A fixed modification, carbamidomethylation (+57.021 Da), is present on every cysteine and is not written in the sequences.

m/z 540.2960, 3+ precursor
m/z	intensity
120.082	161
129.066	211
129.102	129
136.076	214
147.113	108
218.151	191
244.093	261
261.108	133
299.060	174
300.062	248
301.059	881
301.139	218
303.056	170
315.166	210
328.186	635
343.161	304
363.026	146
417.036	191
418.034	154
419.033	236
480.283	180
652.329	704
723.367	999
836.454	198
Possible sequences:
  GADVIVDLIAGDYVAK (prob. 99%)
Modified residues: none | Theoretical neutral mass: 1617.8614 Da | Cleavages seen: 9 of 15 | Precursor neutral mass: 1617.866 Da | Order taken from the database: G1-A2, I5-L8, G11-D12, Y13-V14
Interpreted peaks: 129.066 (b2), 129.102 (y1-H2O), 136.076 (imm Y), 147.113 (y1), 218.151 (y2), 244.093 (b3), 315.166 (a4), 328.186 (internal-DVI), 343.161 (b4), 480.283 (y4), 652.329 (y6), 723.367 (y7), 836.454 (y8)

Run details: Proteins were digested with trypsin. Data were collected with HCD fragmentation on Q Exactive HF.